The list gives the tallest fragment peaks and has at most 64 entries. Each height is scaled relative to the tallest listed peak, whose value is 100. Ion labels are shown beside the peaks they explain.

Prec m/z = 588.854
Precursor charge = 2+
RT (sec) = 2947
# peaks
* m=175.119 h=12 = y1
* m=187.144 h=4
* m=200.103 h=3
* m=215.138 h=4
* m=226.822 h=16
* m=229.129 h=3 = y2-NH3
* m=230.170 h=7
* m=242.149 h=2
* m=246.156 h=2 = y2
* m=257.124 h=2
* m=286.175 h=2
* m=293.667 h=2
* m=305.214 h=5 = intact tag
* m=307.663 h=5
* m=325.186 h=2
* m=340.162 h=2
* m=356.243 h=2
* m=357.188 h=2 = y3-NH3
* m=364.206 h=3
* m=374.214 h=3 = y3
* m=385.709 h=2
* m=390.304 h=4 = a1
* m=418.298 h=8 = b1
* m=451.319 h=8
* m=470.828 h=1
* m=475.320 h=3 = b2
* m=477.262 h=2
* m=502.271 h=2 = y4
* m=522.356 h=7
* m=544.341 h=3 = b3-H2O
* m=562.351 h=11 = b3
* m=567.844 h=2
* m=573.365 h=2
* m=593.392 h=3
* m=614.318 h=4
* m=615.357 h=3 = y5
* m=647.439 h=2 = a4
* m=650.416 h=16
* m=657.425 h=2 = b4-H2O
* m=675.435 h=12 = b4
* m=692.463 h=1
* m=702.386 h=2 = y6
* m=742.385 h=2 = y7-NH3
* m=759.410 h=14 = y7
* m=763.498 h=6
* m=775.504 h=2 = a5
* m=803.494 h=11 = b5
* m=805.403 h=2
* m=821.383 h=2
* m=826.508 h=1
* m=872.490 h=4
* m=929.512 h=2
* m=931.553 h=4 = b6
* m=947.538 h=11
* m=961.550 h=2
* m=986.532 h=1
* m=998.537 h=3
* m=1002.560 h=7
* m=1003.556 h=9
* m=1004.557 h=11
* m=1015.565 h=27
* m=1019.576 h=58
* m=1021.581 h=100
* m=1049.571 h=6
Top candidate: [TMTpro]-LGSLQQAR (0.99)
PTMs: a TMTpro tag on the N-terminus
Molecular formula: C44[13C]7H90N14[15N]2O15
Explained intensity: 23%
Cleavages seen: 7 of 7
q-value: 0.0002
Measured neutral mass: 1175.693 Da
Order not fixed by the main ion series: none

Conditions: Protein digestion was performed with trypsin. Source instrument: Orbitrap Fusion Lumos.